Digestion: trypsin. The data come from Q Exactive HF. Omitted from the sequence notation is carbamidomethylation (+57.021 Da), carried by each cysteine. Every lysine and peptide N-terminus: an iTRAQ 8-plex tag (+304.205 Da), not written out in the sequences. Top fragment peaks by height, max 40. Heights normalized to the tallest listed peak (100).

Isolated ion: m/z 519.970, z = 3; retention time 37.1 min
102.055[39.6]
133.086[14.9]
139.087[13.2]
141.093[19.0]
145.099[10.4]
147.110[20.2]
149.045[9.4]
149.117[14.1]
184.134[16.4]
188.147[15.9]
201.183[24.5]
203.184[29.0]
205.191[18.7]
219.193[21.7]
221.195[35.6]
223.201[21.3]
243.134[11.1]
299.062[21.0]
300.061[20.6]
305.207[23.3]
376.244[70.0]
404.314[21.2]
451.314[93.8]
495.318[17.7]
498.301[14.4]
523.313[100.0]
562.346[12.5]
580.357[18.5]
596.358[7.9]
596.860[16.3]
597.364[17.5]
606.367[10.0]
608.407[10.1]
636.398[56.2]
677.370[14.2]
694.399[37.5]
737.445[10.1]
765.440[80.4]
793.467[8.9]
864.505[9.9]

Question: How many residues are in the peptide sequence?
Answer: The peptide has 8 residues.

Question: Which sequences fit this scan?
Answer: AFLEVNEK - fairly confident, 90%

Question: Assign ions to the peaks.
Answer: 102.055 is E immonium, 243.134 is internal-LE, 376.244 is b1, 451.314 is y1, 495.318 is a2, 523.313 is b2, 562.346 is y2-H2O, 580.357 is y2, 608.407 is a3, 636.398 is b3, 677.370 is y3-NH3, 694.399 is y3, 737.445 is a4, 765.440 is b4, 793.467 is y4, 864.505 is b5

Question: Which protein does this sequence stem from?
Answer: Serpin 3 (A0A0A0U6U7), residues 352 to 359 (other genes whose proteins hold it: 1).